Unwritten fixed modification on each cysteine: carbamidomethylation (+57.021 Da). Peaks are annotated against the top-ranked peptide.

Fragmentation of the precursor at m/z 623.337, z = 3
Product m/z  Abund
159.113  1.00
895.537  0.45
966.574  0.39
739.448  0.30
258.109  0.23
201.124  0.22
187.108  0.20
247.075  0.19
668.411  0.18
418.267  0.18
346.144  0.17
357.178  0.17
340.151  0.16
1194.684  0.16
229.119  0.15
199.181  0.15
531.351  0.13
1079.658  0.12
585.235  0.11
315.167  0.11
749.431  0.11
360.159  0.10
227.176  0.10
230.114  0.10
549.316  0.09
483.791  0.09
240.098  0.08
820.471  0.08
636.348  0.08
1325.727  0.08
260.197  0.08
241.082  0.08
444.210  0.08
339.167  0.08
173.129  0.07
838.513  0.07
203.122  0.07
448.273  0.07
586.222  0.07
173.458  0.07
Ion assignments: 260.197 y2, 418.267 y4, 531.351 y5, 668.411 y6, 739.448 y7, 838.513 y8, 895.537 y9, 448.273 y9^2, 966.574 y10, 483.791 y10^2, 1079.658 y11, 1194.684 y12, 1325.727 y13, 187.108 b2, 315.167 b3, 444.210 b4, 201.124 y4-17^2, 159.113 a2, 229.119 internal EV, 230.114 internal QE-28, 240.098 internal QE-18, 247.075 internal MD, 258.109 internal QE, 339.167 internal VQE-18, 346.144 internal VMD, 357.178 internal VQE, 360.159 internal EVM
Top candidate: SVQEVMDLAGVAHLSALK - 0.99
Modifications: none | Monoisotopic mass: 1866.9873 Da | Explained intensity: 81% | Cleavages seen: 14 of 17 | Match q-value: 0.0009 | Measured neutral mass: 1866.989 Da | Termini: one end was not made by the enzyme | Residues whose order the peaks leave open: S1-V2, S15-A16, L17-K18

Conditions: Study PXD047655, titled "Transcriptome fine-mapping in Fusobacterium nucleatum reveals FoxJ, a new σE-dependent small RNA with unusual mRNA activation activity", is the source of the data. Material from Fusobacterium nucleatum subsp. nucleatum ATCC 23726 was analysed. Recorded for this sample: strain: ATCC 23726; material: cells; genome: NZ_CP028109.1. Proteins were subjected to digestion with trypsin. Spectra were recorded on Orbitrap Fusion using HCD fragmentation.